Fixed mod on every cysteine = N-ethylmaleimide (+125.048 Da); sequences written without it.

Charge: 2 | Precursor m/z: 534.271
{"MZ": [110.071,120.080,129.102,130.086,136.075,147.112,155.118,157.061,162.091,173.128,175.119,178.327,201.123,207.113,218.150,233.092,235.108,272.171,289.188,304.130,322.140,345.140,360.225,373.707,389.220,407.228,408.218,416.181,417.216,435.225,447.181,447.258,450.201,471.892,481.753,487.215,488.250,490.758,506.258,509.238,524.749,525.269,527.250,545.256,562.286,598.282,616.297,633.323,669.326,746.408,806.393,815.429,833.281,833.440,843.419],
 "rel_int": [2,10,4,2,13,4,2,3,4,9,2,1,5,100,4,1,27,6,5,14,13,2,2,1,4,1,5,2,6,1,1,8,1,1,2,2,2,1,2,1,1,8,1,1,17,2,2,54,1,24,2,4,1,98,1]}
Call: SFSLADSAAAK
Confidence in the match: 99%
Calculated monoisotopic mass: 1066.5295 Da; Explained intensity: 86%; Bond coverage: 10 of 10; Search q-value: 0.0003; Protein match: SUI1 domain-containing protein (FGENESH: predicted gene_13.81, A0A0K3CPL3); Residues: 29-39; Order not shown by the fragments: none
Identified fragments: 120.080 -> imm. F, 129.102 -> y1-H2O, 130.086 -> y1-NH3, 147.112 -> y1, 201.123 -> y2-NH3, 207.113 -> a2, 218.150 -> y2, 235.108 -> b2, 289.188 -> y3, 304.130 -> b3-H2O, 322.140 -> b3, 345.140 -> internal-ADSA, 360.225 -> y4, 373.707 -> y8++, 407.228 -> a4, 408.218 -> y9-H2O++, 417.216 -> y9++, 435.225 -> b4, 447.258 -> y5, 481.753 -> y10-H2O++, 488.250 -> b5-H2O, 490.758 -> y10++, 506.258 -> b5, 525.269 -> p-H2O++, 545.256 -> y6-NH3, 562.286 -> y6, 616.297 -> y7-NH3, 633.323 -> y7, 746.408 -> y8, 815.429 -> y9-H2O, 833.440 -> y9

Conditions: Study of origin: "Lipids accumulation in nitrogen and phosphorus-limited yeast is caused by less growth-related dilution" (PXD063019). Species in the dataset: Yarrowia lipolytica and Rhodotorula toruloides. Experimental condition: strain: IFO0880; material: cells; method: label-free data-dependent acquisition, Orbitrap Fusion Lumos. Enzyme: trypsin. Precursors were fragmented using HCD.